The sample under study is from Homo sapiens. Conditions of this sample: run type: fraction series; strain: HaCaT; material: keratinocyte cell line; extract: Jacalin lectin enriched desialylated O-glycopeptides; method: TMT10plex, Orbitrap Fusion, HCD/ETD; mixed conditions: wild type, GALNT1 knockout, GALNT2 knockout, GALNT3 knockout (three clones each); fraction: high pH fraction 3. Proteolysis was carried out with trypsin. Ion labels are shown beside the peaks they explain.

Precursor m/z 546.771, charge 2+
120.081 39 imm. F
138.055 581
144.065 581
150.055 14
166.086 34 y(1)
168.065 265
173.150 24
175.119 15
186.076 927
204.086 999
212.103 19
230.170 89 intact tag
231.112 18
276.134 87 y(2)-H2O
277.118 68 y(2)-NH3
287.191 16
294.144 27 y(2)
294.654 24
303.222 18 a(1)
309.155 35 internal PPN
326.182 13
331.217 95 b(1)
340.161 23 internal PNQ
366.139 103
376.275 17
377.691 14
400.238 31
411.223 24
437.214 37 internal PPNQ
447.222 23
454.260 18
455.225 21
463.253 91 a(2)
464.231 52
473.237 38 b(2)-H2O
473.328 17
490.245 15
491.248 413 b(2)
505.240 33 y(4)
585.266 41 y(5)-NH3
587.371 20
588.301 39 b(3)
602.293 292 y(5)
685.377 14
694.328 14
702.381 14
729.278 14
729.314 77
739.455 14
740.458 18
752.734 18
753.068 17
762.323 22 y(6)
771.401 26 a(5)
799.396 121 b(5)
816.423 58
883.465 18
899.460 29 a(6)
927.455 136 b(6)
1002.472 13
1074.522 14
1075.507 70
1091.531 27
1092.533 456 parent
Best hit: [TMT6plex]-TC[Carbamidomethyl]PPNQF 0.98
Mods: a TMT 6/10/11-plex tag on the N-terminus and carbamidomethylation on C2 | Monoisotopic mass: 1091.5273 Da | Intensity explained: 35%